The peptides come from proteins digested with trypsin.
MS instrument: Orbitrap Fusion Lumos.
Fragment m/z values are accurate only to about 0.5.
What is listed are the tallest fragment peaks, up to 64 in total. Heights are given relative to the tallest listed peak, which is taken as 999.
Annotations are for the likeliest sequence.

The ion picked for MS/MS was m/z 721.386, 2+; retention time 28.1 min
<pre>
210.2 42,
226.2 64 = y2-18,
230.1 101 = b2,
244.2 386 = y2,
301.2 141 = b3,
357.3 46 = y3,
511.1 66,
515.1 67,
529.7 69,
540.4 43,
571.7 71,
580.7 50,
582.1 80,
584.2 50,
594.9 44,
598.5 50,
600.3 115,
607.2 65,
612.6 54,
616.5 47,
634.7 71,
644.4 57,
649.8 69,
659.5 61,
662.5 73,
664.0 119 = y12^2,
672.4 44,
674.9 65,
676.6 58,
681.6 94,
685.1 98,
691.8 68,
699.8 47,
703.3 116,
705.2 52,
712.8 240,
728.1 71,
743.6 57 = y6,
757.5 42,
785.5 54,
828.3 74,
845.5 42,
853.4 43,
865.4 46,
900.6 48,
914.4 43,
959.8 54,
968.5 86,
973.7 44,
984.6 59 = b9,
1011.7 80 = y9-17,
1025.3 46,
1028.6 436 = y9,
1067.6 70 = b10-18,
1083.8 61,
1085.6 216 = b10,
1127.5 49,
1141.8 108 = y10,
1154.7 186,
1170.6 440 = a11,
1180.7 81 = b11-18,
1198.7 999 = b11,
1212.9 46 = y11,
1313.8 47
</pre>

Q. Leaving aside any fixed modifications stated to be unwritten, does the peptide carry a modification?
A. No, nothing to report.

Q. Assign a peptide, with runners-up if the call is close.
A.
  DNAIGLDRETIPK [0.99]

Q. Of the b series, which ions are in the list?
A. b2, b3, b9, b10 and b11.

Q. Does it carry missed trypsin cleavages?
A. Missed cleavage count: 1; located after R8.